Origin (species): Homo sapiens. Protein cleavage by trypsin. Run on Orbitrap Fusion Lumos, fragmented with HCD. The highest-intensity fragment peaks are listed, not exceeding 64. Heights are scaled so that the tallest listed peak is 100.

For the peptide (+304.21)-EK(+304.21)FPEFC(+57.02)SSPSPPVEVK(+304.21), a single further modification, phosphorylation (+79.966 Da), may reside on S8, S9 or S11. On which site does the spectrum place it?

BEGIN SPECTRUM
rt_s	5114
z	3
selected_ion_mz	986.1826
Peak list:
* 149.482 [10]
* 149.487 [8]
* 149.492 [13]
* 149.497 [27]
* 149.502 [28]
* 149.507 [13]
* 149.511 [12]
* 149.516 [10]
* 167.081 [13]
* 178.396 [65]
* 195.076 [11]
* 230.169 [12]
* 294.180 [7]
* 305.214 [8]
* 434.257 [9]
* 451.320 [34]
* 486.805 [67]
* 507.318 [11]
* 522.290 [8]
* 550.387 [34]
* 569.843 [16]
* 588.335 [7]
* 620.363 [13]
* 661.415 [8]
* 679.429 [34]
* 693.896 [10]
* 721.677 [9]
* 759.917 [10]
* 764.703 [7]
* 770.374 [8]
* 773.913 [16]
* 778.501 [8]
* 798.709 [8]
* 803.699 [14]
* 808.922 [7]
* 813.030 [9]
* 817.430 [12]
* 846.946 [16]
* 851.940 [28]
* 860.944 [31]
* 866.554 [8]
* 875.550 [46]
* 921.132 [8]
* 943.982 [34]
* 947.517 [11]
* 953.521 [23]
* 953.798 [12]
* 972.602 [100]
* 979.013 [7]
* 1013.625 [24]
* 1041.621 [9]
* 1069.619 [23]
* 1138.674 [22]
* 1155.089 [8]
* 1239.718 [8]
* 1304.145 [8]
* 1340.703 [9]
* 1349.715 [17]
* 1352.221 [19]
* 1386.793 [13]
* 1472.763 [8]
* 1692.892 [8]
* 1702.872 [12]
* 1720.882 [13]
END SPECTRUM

The signal assigned to b9++ at 860.944 and b9 at 1720.882 is compatible with S11 and not with S9. The assignment to S11 agrees with b8++ at 817.430, b9++ at 860.944 and b9 at 1720.882, while the assignment to S8 does not. S11 bears the modification, and the peptide is (+304.21)-EK(+304.21)FPEFC(+57.02)SSPS(+79.97)PPVEVK(+304.21).

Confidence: 99%
Peak labels: 294.18 = PPV internal; 305.21 = intact tag; 434.26 = b1; 451.32 = y1; 486.81 = y6++; 507.32 = b3++; 522.29 = PPVEV internal; 550.39 = y2; 569.84 = y8-H3PO4++; 620.36 = b5++; 661.42 = y3-H2O; 679.43 = y3; 693.90 = b6++; 773.91 = b7++; 778.50 = y4; 808.92 = b8-NH3++; 817.43 = b8++; 851.94 = b9-H2O++; 860.94 = b9++; 866.55 = b2; 875.55 = y5; 943.98 = b11-H3PO4++; 953.52 = precursor-H3PO4+++; 972.60 = y6; 1013.63 = b3; 1041.62 = y7-H3PO4; 1138.67 = y8-H3PO4; 1155.09 = b15-H3PO4++; 1239.72 = b5; 1386.79 = b6; 1472.76 = y11-H3PO4; 1692.89 = a9; 1702.87 = b9-H2O; 1720.88 = b9